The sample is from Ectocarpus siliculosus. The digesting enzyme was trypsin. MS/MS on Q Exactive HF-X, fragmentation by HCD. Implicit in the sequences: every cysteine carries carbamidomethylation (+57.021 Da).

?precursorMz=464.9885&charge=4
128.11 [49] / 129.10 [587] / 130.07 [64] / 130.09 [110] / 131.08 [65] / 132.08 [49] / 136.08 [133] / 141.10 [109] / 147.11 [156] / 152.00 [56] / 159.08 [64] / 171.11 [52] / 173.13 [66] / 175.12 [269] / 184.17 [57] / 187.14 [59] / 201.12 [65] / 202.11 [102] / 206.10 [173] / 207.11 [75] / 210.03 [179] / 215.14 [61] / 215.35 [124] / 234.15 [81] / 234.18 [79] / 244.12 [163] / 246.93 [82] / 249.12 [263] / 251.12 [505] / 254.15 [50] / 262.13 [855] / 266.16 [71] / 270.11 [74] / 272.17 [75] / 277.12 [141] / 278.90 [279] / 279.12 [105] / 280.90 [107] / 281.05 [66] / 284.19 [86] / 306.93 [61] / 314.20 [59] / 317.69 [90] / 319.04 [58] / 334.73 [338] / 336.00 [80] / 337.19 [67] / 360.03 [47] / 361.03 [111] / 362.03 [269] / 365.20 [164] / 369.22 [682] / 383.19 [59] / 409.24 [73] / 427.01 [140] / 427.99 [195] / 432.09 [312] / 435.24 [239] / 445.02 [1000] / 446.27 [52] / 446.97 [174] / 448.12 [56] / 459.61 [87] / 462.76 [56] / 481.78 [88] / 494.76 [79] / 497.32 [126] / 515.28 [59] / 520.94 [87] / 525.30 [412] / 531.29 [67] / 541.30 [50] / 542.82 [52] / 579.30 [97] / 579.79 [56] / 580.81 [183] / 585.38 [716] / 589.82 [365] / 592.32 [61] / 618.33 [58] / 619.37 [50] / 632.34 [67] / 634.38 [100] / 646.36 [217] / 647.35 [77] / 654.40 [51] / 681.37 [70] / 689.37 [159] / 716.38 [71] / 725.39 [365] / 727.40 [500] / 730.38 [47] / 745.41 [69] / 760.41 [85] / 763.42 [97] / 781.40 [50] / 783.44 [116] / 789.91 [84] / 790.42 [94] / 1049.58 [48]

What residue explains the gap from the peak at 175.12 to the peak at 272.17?
It works out to 97.05, which fits proline (P) (residue mass 97.05).

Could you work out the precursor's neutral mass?
1855.925 Da = 4 × (m/z − 1.00728).

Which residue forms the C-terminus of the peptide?
The residue is arginine (R).

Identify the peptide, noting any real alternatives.
MFEGTLESAKEHKPPR - 99%

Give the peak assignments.
175.12 y1+
251.12 a2+
272.17 y2+
279.12 b2+
317.69 y5++
369.22 y3+
446.27 y7++
481.78 y8++
497.32 y4+
525.30 y9++
580.81 y10-H2O++
589.82 y10++
634.38 y5+
646.36 y11++
716.38 y13-H2O++
725.39 y13++
745.41 y6-H2O+
763.42 y6+
781.40 y14-NH3++
789.91 y14++
790.42 y14++ isotope
1049.58 y9+